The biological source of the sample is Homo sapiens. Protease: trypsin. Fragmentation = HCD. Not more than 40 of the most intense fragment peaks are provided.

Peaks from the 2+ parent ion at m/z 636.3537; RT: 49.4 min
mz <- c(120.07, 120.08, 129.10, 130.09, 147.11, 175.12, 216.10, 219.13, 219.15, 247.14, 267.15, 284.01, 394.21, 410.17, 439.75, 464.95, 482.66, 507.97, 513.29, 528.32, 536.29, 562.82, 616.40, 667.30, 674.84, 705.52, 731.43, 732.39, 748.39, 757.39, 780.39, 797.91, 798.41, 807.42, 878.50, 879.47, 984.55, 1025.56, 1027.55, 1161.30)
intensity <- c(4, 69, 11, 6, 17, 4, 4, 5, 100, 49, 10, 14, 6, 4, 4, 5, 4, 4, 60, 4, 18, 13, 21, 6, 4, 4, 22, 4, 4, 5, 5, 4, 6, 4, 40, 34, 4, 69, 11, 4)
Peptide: FVFFDKELVK
Confidence: 99%
Elemental formula: C64H94N12O15 | Calculated mass: 1270.6962 Da | Bond coverage: 6 of 9 | Organism: Homo sapiens | Observed mass: 1270.693 Da | Order taken from the database: K6-V9
Peaks accounted for: 219.15 a2, 120.08 F immonium, 1025.56 y8, 513.29 y8²⁺, 247.14 b2, 878.50 y7, 731.43 y6, 616.40 y5, 147.11 y1, 562.82 y9²⁺, 129.10 y1-H2O, 130.09 y1-NH3, 394.21 b3, 439.75 y7²⁺, 410.17 int FFD